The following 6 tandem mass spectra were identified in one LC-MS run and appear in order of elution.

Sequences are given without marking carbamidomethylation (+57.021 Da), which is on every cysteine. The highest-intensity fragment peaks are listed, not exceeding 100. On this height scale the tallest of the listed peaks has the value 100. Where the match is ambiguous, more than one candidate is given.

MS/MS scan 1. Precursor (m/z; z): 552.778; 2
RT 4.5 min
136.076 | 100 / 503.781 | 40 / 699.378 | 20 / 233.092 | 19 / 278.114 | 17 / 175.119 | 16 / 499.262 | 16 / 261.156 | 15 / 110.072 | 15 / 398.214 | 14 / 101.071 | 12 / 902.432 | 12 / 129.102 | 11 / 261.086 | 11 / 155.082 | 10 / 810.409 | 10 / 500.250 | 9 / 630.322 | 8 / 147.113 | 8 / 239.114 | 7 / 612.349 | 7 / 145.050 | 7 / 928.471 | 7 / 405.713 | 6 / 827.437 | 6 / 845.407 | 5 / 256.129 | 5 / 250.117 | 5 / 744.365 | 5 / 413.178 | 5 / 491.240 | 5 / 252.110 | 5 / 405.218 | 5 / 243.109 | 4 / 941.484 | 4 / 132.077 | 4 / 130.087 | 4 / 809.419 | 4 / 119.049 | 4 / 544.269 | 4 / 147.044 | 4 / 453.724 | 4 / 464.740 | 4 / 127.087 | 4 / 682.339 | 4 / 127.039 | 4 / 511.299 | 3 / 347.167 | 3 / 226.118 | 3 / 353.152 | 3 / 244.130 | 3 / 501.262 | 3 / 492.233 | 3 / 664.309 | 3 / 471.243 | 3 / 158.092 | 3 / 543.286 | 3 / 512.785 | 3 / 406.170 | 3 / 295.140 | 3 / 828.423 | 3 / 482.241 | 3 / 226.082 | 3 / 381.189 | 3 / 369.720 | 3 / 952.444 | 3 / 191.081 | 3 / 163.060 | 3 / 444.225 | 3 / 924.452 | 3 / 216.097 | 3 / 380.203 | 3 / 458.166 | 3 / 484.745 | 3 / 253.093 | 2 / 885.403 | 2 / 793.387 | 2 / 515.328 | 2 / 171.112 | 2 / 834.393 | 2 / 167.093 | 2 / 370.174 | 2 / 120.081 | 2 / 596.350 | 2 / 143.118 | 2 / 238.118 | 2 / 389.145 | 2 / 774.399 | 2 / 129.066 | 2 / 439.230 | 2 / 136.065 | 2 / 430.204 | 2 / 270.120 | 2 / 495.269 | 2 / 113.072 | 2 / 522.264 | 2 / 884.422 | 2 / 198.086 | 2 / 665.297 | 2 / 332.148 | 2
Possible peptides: {"YNQSITHNK": 0.99}
Peak labels:
ion	m/z
Q immonium	101.071
H immonium	110.072
y1-H2O	129.102
y1-NH3	130.087
Y immonium	136.076
y1	147.113
internal QS-H2O	198.086
internal QS	216.097
internal TH	239.114
internal NQ	243.109
y2-NH3	244.130
a2	250.117
internal HN	252.110
b2-NH3	261.086
y2	261.156
b2	278.114
y3-H2O	380.203
y3-NH3	381.189
b3-NH3	389.145
y3	398.214
y7-H2O²⁺	405.218
y7-NH3²⁺	405.713
b3	406.170
internal SITH	439.230
y8²⁺	471.243
y4-NH3	482.241
y4	499.262
y5	612.349
y6	699.378
y7-H2O	809.419
y7-NH3	810.409
y7	827.437
y8-NH3	924.452
y8	941.484

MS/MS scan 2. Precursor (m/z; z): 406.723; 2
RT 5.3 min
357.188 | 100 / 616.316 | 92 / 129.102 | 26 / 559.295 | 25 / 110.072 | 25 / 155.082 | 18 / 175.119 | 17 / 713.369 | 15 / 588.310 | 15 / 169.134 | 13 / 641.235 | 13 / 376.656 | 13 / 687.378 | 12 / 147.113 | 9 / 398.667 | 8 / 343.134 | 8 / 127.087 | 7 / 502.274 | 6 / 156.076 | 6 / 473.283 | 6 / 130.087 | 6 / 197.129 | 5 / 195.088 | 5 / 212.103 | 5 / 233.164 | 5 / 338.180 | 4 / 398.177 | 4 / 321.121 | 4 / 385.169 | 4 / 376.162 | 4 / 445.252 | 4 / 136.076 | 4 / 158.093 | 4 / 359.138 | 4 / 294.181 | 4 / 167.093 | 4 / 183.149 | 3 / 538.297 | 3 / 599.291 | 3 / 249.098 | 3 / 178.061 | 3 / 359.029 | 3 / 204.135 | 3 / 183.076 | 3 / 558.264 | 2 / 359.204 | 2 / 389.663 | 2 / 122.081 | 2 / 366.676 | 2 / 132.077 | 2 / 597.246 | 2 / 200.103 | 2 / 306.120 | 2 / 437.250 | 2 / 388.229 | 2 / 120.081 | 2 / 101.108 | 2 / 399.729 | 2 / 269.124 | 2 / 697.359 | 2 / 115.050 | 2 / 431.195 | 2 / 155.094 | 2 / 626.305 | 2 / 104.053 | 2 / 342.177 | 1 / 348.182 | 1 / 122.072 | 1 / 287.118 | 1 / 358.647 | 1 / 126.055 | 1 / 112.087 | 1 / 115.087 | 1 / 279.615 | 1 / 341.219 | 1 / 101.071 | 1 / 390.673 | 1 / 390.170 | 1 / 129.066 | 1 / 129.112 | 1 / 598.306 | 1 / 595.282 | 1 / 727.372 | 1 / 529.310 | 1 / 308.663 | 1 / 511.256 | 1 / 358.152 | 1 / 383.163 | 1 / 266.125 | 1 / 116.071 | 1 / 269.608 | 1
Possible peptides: {"VPGGGGGGVR": 0.99}
Peak labels:
ion	m/z
R-NH3 immonium	112.087
internal GG	115.050
internal PG-CO	127.087
R immonium	129.112
internal PG	155.082
y1-NH3	158.093
a2	169.134
y1	175.119
b2	197.129
internal PGG	212.103
internal PGGG	269.124
y8²⁺	308.663
y9²⁺	357.188
y4	388.229
y5	445.252
y6	502.274
y7	559.295
y8-NH3	599.291
y8	616.316
y9	713.369

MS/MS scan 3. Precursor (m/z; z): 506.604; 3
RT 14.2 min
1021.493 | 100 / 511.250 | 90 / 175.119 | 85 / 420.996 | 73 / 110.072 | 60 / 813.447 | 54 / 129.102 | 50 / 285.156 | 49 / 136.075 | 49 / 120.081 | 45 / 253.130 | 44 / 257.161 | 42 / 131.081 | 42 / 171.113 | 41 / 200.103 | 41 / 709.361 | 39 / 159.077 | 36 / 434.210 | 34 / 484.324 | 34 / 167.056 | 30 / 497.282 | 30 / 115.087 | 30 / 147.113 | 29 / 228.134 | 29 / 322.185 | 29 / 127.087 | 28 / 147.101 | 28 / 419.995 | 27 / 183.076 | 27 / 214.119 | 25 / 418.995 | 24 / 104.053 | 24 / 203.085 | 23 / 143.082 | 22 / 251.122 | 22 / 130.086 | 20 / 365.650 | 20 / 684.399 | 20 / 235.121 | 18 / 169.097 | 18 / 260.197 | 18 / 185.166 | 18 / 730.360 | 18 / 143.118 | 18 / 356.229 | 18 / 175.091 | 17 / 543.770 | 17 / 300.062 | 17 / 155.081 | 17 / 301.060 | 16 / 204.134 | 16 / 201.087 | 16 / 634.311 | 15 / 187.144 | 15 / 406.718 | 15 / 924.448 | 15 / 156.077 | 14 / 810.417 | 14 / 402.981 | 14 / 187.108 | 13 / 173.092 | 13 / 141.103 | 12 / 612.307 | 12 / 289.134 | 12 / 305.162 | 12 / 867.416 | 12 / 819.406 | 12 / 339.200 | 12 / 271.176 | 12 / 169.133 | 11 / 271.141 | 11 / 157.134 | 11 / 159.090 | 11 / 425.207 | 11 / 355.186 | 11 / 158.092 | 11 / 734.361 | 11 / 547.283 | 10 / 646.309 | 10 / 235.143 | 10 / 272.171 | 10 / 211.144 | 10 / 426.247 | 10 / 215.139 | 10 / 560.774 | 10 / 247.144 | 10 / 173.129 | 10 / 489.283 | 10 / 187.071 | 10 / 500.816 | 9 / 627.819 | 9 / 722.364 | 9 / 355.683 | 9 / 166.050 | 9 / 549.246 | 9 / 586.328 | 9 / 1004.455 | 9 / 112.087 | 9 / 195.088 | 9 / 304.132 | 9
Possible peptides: {"IGGGLVPGHGQGQGQR": 0.99}
Peak labels:
ion	m/z
H immonium	110.072
R-NH3 immonium	112.087
a2	143.118
y1-NH3	158.092
b2	171.113
y1	175.119
b3	228.134
a4	257.161
b4	285.156
y8²⁺	434.210
y10²⁺	511.250
y7	730.360
y8	867.416
y9	924.448
y10-NH3	1004.455
y10	1021.493

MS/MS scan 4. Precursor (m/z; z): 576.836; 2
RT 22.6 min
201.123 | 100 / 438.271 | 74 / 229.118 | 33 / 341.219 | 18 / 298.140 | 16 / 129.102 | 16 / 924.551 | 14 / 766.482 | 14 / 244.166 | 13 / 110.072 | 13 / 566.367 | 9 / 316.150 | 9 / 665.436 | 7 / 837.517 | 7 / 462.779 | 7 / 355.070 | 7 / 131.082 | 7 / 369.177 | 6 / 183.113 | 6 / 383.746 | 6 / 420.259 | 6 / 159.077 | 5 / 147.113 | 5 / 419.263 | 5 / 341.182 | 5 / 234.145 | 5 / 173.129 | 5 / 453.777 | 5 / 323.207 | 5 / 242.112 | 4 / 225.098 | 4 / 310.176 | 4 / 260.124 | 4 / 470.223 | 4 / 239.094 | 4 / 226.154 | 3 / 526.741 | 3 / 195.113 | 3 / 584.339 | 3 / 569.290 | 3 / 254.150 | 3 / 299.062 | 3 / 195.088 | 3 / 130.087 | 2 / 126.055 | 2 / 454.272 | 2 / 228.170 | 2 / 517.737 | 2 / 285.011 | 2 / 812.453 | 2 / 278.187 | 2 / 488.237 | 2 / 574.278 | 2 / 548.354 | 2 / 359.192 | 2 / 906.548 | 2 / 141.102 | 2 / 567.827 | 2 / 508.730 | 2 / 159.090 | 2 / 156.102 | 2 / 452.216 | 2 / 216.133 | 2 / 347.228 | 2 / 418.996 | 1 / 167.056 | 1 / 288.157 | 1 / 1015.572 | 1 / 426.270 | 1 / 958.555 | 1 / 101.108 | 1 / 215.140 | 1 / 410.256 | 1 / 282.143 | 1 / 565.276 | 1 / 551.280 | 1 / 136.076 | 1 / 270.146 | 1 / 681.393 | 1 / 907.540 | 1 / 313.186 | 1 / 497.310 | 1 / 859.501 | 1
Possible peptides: {"DLSATVKPPPK": 0.99}
Peak labels:
ion	m/z
K immonium	101.108
y1-H2O	129.102
y1-NH3	130.087
internal SA-CO	131.082
y1	147.113
internal SA	159.077
internal PP	195.113
a2	201.123
y2-H2O	226.154
internal VK	228.170
b2	229.118
internal SAT-H2O	242.112
y2	244.166
internal SAT	260.124
a3	288.157
b3-H2O	298.140
b3	316.150
y3-H2O	323.207
y3	341.219
internal SATV	359.192
b4-H2O	369.177
y7²⁺	383.746
y8-H2O²⁺	410.256
y8²⁺	419.263
y4-H2O	420.259
internal TVKP	426.270
y4	438.271
y9-H2O²⁺	453.777
y9²⁺	462.779
b5-H2O	470.223
b5	488.237
y5	566.367
parent-H2O²⁺	567.827
b6-H2O	569.290
y6	665.436
y7	766.482
b8	812.453
y8	837.517
y9-H2O	906.548
y9	924.551

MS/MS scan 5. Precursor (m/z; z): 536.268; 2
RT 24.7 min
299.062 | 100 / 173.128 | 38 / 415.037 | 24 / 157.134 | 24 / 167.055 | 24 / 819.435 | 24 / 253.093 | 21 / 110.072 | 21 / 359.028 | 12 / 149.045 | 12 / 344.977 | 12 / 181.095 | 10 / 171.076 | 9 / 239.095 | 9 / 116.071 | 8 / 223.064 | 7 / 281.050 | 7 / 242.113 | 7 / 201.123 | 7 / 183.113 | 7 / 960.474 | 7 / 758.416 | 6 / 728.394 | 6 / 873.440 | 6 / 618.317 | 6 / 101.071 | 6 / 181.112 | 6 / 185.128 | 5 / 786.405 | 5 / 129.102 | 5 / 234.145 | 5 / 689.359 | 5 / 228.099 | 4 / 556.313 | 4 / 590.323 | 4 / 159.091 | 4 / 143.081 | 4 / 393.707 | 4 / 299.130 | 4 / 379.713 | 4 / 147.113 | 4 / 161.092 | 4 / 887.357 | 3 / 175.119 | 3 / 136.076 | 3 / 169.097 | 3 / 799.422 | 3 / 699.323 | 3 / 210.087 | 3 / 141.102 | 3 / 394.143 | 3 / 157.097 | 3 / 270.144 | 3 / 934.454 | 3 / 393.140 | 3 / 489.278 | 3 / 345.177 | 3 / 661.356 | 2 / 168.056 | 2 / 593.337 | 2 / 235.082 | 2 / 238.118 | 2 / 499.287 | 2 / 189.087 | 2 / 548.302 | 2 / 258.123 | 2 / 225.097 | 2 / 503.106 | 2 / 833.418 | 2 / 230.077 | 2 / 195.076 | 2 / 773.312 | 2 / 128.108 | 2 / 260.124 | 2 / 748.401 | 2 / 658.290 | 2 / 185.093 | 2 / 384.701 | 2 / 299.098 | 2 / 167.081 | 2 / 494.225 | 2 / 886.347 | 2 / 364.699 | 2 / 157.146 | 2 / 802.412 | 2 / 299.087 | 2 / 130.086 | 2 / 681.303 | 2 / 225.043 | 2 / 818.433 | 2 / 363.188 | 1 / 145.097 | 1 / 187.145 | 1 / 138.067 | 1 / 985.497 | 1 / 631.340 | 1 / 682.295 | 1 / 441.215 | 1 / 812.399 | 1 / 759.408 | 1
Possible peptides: {"HDPESLAFR": 0.90}
Peak labels:
ion	m/z
H immonium	110.072
y1	175.119
a2	225.097
b2-H2O	235.082
b2	253.093
y4-NH3	489.278
y5	593.337
y7-NH3	802.412
y7	819.435
y8	934.454

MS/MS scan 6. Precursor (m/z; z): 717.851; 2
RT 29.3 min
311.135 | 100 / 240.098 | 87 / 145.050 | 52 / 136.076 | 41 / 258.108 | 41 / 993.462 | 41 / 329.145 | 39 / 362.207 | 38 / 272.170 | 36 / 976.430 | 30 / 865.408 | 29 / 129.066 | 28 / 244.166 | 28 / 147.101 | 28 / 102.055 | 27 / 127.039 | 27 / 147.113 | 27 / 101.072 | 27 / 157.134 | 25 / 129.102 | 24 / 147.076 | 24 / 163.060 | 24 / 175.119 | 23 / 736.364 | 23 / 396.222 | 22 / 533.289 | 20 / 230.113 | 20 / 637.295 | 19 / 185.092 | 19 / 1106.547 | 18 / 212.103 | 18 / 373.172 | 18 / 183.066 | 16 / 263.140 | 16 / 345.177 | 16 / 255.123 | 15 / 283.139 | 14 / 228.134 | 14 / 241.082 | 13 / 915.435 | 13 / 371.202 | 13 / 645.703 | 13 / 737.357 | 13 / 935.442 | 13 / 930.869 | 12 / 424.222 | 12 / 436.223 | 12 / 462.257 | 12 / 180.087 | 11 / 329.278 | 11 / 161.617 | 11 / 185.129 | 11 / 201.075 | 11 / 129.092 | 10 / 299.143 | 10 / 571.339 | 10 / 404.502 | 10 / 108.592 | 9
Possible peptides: {"EQAIQEVNSSAMK": 0.99}
Peak labels:
ion	m/z
Q immonium	101.072
a1	102.055
y1-H2O	129.102
y1	147.113
internal AI-CO	157.134
internal AI	185.129
a2	230.113
b2-H2O	240.098
b2-NH3	241.082
b2	258.108
b3-H2O	311.135
b3	329.145
b4-H2O	424.222
y4	436.223
y6	637.295
y7	736.364
y8	865.408
y9-NH3	976.430
y9	993.462
y10	1106.547

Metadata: Biological source: Chlamydomonas reinhardtii. Experimental condition: strain: 21gr (CC-1690, mt+); genotype: wild type; material: cilia. Peptides were produced with trypsin as the protease. Instrument: Q Exactive HF (fragmentation by HCD).